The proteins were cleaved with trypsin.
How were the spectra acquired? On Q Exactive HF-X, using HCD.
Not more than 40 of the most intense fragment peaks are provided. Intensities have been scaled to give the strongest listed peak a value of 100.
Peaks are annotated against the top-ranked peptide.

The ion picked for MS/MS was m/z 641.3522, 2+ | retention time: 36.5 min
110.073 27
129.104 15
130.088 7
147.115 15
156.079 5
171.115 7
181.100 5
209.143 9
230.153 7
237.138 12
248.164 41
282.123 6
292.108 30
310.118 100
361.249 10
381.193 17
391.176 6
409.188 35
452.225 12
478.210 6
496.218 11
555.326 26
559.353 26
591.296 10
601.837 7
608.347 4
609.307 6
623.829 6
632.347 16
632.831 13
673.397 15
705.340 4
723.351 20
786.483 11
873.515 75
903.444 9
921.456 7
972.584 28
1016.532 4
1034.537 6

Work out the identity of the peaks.
110.073: immonium H, 129.104: y1-18, 130.088: y1-17, 147.115: y1, 209.143: internal-HV-28, 230.153: y2-18, 237.138: internal-HV, 248.164: y2, 282.123: a3, 292.108: b3-18, 310.118: b3, 361.249: y3, 381.193: a4, 391.176: b4-18, 409.188: b4, 452.225: b9-18^2, 478.210: b5-18, 496.218: b5, 555.326: y10^2, 559.353: y5, 591.296: b6-18, 609.307: b6, 632.347: parent-18^2, 673.397: y6, 705.340: b7-18, 723.351: b7, 786.483: y7, 873.515: y8, 903.444: b9-18, 921.456: b9, 972.584: y9, 1016.532: b10-18, 1034.537: b10

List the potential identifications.
GDHVSINPTITK - 99%

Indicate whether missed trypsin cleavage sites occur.
None.